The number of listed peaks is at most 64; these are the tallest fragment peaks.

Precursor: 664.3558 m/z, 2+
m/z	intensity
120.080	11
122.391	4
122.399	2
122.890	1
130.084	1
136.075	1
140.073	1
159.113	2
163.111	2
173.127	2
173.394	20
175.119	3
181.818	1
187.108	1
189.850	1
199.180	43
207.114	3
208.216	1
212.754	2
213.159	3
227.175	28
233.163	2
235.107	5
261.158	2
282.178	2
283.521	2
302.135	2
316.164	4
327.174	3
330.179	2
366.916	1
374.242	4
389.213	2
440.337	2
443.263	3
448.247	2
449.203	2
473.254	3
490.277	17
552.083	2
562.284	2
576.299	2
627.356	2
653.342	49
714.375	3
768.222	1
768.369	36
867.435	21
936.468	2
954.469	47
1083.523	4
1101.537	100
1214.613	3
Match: IIFSVDYPFAR (confidence 0.99)
Calculated mass: 1326.6972 Da
Bonds covered: 8 of 10
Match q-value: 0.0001
Protein: Amidohydrolase (FEAC_26670, A0A0D8FQM1)
Order not fixed by the main ion series: P8-A10
Peak identities: imm F at 120.080, imm Y at 136.075, internal-SV-CO at 159.113, y1 at 175.119, internal-SV at 187.108, a2 at 199.180, internal-FS-CO at 207.114, b2 at 227.175, internal-IF-CO at 233.163, internal-FS at 235.107, internal-IF at 261.158, internal-SVD at 302.135, internal-PFA at 316.164, y5^2 at 327.174, b3 at 374.242, b4-H2O at 443.263, internal-FSVD at 449.203, y4-NH3 at 473.254, y4 at 490.277, y5 at 653.342, y6 at 768.369, y7 at 867.435, y8 at 954.469, y9-H2O at 1083.523, y9 at 1101.537, y10 at 1214.613

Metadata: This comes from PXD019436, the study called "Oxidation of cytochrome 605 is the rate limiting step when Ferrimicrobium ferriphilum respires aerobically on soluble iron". Sample origin: Ferrimicrobium acidiphilum DSM 19497. Recorded for this sample: run type: fraction series; strain: DSM 19497; material: cells; fraction: basic reverse phase fraction 05. The protein sample was treated with trypsin for digestion. Instrument used: Orbitrap Fusion. Fragmentation used: HCD.